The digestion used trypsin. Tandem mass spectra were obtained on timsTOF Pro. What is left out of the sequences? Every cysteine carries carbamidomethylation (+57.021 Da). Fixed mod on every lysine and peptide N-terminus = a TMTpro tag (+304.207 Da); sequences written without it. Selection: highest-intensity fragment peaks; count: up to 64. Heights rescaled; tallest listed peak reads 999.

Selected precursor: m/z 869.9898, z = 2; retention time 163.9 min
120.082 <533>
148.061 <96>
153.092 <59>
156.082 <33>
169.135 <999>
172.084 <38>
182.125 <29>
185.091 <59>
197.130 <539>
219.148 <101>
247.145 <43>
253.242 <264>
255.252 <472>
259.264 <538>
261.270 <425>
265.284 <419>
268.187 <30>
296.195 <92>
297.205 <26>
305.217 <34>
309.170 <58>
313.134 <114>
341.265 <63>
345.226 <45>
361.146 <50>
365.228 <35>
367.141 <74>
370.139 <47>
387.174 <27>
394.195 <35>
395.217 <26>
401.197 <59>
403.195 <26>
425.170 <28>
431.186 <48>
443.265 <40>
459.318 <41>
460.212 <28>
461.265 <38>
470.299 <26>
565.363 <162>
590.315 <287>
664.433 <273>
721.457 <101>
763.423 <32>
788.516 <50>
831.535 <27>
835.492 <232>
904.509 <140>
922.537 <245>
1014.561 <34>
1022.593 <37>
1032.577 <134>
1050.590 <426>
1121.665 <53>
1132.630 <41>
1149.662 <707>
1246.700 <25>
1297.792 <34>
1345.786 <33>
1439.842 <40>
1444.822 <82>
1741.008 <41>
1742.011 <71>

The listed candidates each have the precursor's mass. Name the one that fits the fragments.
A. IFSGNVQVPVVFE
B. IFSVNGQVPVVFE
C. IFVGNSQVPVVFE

Which one? C, IFVGNSQVPVVFE.

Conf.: high
Peak identities: 1149.66 [b8], 120.08 [immonium F], 1050.59 [b7], 590.32 [y5], 664.43 [b3], 922.54 [b6], 835.49 [b5], 565.36 [b2], 904.51 [b6-H2O], 1032.58 [b7-H2O], 721.46 [b4], 148.06 [y1], 296.20 [internal VPV], 1444.82 [b11], 1121.67 [a8], 1132.63 [b8-NH3], 443.27 [internal PVVF], 1022.59 [a7], 394.20 [y3], 1345.79 [b10], 1246.70 [b9]